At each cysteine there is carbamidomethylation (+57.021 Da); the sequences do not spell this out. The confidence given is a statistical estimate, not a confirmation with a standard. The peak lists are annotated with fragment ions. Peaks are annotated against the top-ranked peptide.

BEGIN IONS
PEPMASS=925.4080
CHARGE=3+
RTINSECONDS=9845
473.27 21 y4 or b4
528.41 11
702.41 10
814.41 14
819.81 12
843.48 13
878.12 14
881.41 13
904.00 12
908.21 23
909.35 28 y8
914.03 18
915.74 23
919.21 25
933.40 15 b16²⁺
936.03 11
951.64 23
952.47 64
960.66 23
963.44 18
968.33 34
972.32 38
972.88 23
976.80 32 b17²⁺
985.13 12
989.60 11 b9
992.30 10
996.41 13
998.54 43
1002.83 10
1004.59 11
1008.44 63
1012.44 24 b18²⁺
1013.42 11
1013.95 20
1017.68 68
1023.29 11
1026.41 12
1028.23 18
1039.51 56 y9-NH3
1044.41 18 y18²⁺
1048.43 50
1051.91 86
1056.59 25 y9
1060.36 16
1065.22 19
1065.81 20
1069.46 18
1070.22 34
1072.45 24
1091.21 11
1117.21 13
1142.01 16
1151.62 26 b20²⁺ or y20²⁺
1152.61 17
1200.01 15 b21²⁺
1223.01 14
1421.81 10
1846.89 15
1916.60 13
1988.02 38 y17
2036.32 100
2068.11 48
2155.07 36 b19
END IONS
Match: GMHFNTVSDIDQFEPFSAMFPDNK (0.90)
Mods: none
Elemental formula: C124H176N30O39S2
Monoisotopic mass: 2773.2152 Da
Share of listed intensity explained: 22%
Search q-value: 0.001

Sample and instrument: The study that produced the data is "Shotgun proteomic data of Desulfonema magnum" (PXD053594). Sampled organism(s): Desulfonema magnum str. Montpellier. The sample: material: cells; medium: 3-phenylpropanoate; extract: whole-cell lysate, in-solution tryptic digest (shotgun). Digestion protease: trypsin. The data come from Bruker Daltonics amaZon series. Fragments were measured at unit resolution, so match them within 0.5 m/z.